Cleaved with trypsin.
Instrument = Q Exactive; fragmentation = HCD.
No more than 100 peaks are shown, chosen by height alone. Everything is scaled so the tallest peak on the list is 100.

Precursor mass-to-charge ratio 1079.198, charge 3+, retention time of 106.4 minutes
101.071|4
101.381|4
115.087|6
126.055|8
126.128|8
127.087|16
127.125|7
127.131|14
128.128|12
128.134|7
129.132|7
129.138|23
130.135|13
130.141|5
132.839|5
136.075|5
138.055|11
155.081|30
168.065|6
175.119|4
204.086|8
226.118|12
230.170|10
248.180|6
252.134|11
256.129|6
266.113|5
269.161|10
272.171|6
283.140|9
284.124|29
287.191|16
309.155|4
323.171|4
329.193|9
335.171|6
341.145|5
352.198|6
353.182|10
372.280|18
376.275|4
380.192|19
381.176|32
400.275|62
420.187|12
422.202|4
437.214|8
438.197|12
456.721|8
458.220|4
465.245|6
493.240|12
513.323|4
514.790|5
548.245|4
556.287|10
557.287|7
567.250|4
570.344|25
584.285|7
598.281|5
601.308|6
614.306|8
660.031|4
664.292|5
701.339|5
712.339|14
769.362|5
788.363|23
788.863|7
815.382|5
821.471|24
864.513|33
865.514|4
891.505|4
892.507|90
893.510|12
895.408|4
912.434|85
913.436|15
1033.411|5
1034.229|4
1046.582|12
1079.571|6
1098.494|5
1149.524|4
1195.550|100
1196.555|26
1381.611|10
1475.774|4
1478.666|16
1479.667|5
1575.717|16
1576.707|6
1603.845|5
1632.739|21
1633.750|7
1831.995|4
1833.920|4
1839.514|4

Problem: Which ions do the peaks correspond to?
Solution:
101.07,imm Q
126.13,tag reporter
127.09,GP-28 internal
127.13,tag reporter
127.13,tag reporter
128.13,tag reporter
128.13,tag reporter
129.13,tag reporter
129.14,tag reporter
130.14,tag reporter
130.14,tag reporter
155.08,GP internal
175.12,y1
226.12,PQ internal
230.17,whole tag
252.13,GPP internal
266.11,PGE-18 internal
272.17,y2
283.14,GPQ internal
284.12,PGE internal
287.19,b1
309.16,GPPG internal
323.17,PPGA internal
329.19,y3
341.15,GEPG internal
372.28,a2
380.19,PGPQ internal
381.18,PPGE internal
400.28,b2
422.20,P[Oxidation]GPPG internal
437.21,PGPQG internal
438.20,PGEPG internal
456.72,y10(2+)
493.24,P[Oxidation]GPPGA internal
513.32,b3
570.34,b4
584.29,PGPQGF internal
598.28,y13(2+)
614.31,y6
701.34,y7
788.36,y17(2+)
788.86,y17(2+) 13C
815.38,y9
821.47,b7
864.51,a8
865.51,a8 13C
892.51,b8
893.51,b8 13C
895.41,y10-17
912.43,y10
913.44,y10 13C
1046.58,b10
1098.49,y12
1195.55,y13
1196.56,y13 13C
1381.61,y15
1475.77,b14
1478.67,y16
1479.67,y16 13C
1575.72,y17
1576.71,y17 13C
1603.85,b15
1632.74,y18
1633.75,y18 13C

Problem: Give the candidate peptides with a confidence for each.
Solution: [TMT6plex]-GLP[Oxidation]GPPGAPGPQGFQGPPGEPGEPGGSGPMGPR - 90%